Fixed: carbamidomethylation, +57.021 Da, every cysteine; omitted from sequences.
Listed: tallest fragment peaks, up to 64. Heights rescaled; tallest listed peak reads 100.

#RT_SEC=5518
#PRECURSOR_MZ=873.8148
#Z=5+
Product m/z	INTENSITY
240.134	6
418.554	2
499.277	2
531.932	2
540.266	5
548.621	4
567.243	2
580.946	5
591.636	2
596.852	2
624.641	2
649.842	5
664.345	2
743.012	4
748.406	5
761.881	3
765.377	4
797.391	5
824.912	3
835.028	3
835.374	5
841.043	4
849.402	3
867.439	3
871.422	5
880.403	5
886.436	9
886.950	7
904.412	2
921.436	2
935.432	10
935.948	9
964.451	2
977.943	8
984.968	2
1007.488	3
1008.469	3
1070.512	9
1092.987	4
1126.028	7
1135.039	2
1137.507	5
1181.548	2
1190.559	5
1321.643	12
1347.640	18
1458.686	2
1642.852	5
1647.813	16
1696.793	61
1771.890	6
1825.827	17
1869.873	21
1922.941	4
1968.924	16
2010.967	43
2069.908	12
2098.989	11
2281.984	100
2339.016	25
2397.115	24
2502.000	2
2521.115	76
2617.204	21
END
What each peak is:
531.93,b14+++
580.95,b15+++
748.41,b14-H3PO4++
761.88,b13++
765.38,y6
797.39,b14++
880.40,y7
886.44,b16-H3PO4++
935.43,b16++
984.97,b17++
1008.47,y8
1070.51,y18++
1126.03,y19-NH3++
1137.51,y9
1190.56,y20-NH3++
1347.64,y11
1458.69,y12-NH3
1642.85,b15-H3PO4
1771.89,b16-H3PO4
1869.87,b16
1922.94,b34-H3PO4++
1968.92,b17
2010.97,y17
2397.12,y20
Candidates, best first:
* LRAGS(ph)LHKHELAEAM(ox)EVEQEGLVEHQPLEQDDLNFEK (0.90)
PTMs: phosphorylation on S5 and oxidation on M15
Monoisotopic mass: 4364.0420 Da
Precursor error: -1.0 ppm
Cleavages seen: 12 of 36
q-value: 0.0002
Measured neutral mass: 4364.038 Da
Residues the ladder does not order: L1-E13, E18-Q19, G21-Q26, P27-L28, D32-K37

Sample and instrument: The material is from Carassius carassius. Recorded for this sample: material: brain; extract: phosphopeptides (TiO2 enrichment). Proteins were proteolysed with trypsin. The mass spectrometer used for acquisition was Q Exactive.